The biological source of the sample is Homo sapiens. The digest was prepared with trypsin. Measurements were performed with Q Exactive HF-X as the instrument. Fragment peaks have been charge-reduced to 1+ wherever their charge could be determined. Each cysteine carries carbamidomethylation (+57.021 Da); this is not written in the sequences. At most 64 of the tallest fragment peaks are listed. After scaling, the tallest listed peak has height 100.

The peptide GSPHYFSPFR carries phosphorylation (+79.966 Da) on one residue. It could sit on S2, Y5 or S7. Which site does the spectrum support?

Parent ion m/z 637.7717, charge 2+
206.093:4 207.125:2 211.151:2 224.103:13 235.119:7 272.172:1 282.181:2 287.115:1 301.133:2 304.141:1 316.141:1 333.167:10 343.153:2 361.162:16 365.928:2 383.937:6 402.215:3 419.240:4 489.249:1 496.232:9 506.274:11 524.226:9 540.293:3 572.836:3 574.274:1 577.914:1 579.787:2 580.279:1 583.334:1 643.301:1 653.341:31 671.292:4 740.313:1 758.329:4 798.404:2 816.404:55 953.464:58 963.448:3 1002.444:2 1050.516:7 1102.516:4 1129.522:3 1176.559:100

Checked against y6 at 816.404, y7 at 953.464 and y8 at 1050.516: S2 fits, no fit for Y5. y5 at 653.341, y6 at 816.404 and y7 at 953.464 will fit S2 but will not fit S7. The modification resides on S2; written in full, GS[Phospho]PHYFSPFR.

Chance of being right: 0.99
Labelled peaks:
mz,ion
207.125,PH-CO internal
224.103,b3-H3PO4
235.119,PH internal
361.162,b4-H3PO4
402.215,y3-NH3
419.240,y3
489.249,y4-NH3
506.274,y4
524.226,b5-H3PO4
653.341,y5
671.292,b6-H3PO4
758.329,b7-H3PO4
816.404,y6
953.464,y7
1002.444,b9-H3PO4
1050.516,y8